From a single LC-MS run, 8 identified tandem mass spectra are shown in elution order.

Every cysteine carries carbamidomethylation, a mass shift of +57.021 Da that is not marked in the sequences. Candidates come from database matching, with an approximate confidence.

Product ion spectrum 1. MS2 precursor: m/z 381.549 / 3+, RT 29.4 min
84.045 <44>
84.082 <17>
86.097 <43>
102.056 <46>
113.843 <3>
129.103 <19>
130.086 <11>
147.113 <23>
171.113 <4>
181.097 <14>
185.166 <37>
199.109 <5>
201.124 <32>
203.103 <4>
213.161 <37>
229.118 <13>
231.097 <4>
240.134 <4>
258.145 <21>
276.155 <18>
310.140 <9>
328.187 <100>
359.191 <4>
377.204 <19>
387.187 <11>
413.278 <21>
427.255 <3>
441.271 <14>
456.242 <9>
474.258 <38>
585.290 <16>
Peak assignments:
- 328.19: b3
- 102.06: imm E
- 84.05: imm E-18
- 86.10: imm L/I
- 474.26: y4
- 213.16: b2
- 185.17: a2
- 147.11: y1
- 413.28: a4
- 258.15: y2-18
- 377.20: y3
- 129.10: y1-18
- 276.16: y2
- 84.08: imm K-17
- 585.29: y5-18
- 181.10: internal PT-18
- 441.27: b4
- 229.12: y4-17^2
- 130.09: y1-17
- 456.24: y4-18
- 199.11: internal PT
- 203.10: internal TE-28
- 359.19: y3-18
- 231.10: internal TE
- 171.11: internal PT-28
- 427.26: internal VDIV
Top hit: LVDIVEPTEK
Confidence: very high, 99%
Mods: none

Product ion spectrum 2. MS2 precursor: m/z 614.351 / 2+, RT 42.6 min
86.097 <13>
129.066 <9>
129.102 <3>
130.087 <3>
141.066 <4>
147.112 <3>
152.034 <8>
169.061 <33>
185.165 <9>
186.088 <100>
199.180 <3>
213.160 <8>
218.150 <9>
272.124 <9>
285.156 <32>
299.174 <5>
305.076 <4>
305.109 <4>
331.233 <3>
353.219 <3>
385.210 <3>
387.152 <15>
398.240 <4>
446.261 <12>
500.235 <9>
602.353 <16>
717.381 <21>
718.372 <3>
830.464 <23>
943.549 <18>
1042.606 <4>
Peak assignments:
- 186.09: b2
- 169.06: b2-17
- 285.16: b3
- 830.46: y8
- 717.38: y7
- 943.55: y9
- 602.35: y6
- 387.15: internal DGVD
- 86.10: imm L/I
- 446.26: y4
- 218.15: y2
- 272.12: internal DGV
- 185.17: internal VL-28
- 213.16: internal VL
- 1042.61: y10
- 398.24: b4
- 331.23: y3
- 147.11: y1
- 385.21: internal IDGV
- 129.10: y1-18
- 130.09: y1-17
Top hit: GQVLIDGVDIAK
Confidence: very high, 99%
Mods: none

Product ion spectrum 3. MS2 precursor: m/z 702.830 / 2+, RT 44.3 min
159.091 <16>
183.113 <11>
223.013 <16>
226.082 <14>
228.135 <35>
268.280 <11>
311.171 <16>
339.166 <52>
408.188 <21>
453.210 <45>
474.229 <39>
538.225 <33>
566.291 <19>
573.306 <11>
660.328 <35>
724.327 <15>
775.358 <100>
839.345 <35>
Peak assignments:
- 775.36: y7-64
- 339.17: b3
- 453.21: b4
- 474.23: y4-64
- 228.14: internal NL
- 839.35: y7
- 660.33: y6-64
- 538.23: y4
- 566.29: b5
- 311.17: a3
- 724.33: y6
- 226.08: b2
Top hit: (-17.03)-QNLNIDSVSEM(+15.99)R
Confidence: very high, 99%
Mods: cyclisation to pyroglutamate on the N-terminus and oxidation on M11

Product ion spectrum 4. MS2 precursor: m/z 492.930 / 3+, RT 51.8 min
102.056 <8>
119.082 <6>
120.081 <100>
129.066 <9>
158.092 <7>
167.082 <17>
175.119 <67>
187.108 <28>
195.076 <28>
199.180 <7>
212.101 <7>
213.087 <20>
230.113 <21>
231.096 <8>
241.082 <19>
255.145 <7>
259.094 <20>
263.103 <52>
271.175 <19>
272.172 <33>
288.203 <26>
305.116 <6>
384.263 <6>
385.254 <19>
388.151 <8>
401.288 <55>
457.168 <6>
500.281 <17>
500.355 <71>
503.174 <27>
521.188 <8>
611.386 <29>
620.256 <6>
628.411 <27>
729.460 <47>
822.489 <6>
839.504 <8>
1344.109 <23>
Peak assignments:
- 120.08: imm F
- 500.36: y4
- 175.12: y1
- 401.29: y3
- 263.10: internal FD
- 729.46: y6
- 611.39: y5-17
- 628.41: y5
- 503.17: b4-18
- 288.20: y2
- 230.11: internal QT
- 259.09: b2
- 241.08: b2-18
- 271.18: y2-17
- 102.06: a1
- 839.50: y7-18
- 388.15: b3-18
- 521.19: b4
- 231.10: a2
- 158.09: y1-17
- 212.10: internal QT-18
- 620.26: b5
- 384.26: y3-17
Top hit: EEFDVQTQVLLR
Confidence: very high, 99%
Mods: none

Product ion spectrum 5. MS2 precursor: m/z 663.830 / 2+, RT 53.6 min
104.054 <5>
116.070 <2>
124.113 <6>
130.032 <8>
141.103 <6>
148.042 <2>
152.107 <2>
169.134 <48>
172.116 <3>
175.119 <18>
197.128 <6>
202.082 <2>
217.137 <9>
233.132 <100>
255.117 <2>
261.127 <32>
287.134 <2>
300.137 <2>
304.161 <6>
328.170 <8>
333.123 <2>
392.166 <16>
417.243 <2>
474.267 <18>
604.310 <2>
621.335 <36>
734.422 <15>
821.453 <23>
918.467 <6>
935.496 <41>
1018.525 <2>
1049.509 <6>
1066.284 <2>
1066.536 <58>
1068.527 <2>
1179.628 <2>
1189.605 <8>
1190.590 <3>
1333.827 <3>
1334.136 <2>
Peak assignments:
- 233.13: a2
- 1066.54: y9
- 935.50: y8
- 261.13: b2
- 175.12: y1
- 392.17: b3
- 328.17: b3-64
- 918.47: y8-17
- 197.13: b2-64
- 1049.51: y9-17
- 104.05: imm M
- 1179.63: y10
Top hit: M(+15.99)LMITSFTNPR
Confidence: high, 90%
Mods: oxidation on M1

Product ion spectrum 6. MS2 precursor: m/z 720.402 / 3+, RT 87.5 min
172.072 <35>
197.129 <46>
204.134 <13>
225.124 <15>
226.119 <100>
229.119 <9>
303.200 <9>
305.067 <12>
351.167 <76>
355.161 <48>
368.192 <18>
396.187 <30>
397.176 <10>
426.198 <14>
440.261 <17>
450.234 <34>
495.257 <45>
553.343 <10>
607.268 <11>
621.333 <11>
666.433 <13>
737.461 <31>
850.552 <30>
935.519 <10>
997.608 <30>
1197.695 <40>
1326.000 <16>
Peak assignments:
- 226.12: internal PQ
- 355.16: internal PQE
- 197.13: a2
- 495.26: b5
- 1197.70: y11
- 172.07: internal GN
- 737.46: y7
- 396.19: b4
- 997.61: y9
- 850.55: y8
- 368.19: a4
- 440.26: y4
- 225.12: b2
- 426.20: internal PQEA
- 204.13: y2
- 666.43: y6
- 607.27: b6-17
- 553.34: y5
- 303.20: y3
- 229.12: internal VE
Top hit: (-17.03)-QIGNVELPQEAFLAILHVGK
Confidence: very high, 99%
Mods: cyclisation to pyroglutamate on the N-terminus

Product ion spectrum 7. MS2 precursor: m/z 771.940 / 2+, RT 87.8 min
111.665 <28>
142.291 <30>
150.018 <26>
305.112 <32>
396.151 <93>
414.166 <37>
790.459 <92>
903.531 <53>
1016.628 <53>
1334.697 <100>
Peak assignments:
- 396.15: b4-18
- 790.46: y6
- 903.53: y7
- 1016.63: y8
- 414.17: b4
Top hit: (-17.03)-QSNTLLIFINQIR
Confidence: high, 90%
Mods: cyclisation to pyroglutamate on the N-terminus

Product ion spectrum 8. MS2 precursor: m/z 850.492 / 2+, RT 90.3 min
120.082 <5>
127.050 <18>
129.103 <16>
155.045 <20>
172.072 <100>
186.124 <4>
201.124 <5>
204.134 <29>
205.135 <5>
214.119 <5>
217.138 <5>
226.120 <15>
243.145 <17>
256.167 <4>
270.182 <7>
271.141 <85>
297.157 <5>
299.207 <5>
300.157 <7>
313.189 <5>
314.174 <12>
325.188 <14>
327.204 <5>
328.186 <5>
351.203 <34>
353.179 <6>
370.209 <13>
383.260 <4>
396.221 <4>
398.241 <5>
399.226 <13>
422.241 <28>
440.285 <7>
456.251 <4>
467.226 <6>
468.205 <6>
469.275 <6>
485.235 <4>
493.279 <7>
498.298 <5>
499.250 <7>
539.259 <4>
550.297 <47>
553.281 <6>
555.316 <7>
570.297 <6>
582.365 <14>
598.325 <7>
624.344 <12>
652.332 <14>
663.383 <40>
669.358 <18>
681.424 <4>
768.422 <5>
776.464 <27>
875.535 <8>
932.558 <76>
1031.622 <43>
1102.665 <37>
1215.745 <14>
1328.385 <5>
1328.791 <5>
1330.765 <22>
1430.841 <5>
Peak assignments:
- 172.07: b2
- 271.14: b3
- 932.56: y10
- 550.30: y6
- 1031.62: y11
- 663.38: y7
- 1102.67: y12
- 351.20: y3
- 204.13: y2
- 422.24: y4
- 776.46: y8
- 1330.77: y14
- 155.05: b2-17
- 669.36: b7
- 243.15: a3
- 129.10: y1-18
- 652.33: b7-17
- 1215.75: y13
- 399.23: internal VDLA
- 370.21: b4
- 314.17: internal VVD
- 875.54: y9
- 493.28: y5
- 300.16: internal DLA
- 270.18: internal GVI
- 598.33: b6
- 353.18: b4-17
- 468.21: b5-17
- 467.23: b5-18
- 768.42: b8
- 327.20: internal AVGV
- 328.19: internal VDL
- 313.19: internal NVV
- 120.08: imm F
- 214.12: internal NV
- 256.17: internal VGV
- 186.12: y2-18
- 485.24: b5
Top hit: GNVVDLAVGVIIGAAFGK
Confidence: very high, 99%
Mods: none

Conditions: The peptides come from proteins digested with trypsin. These are HCD spectra.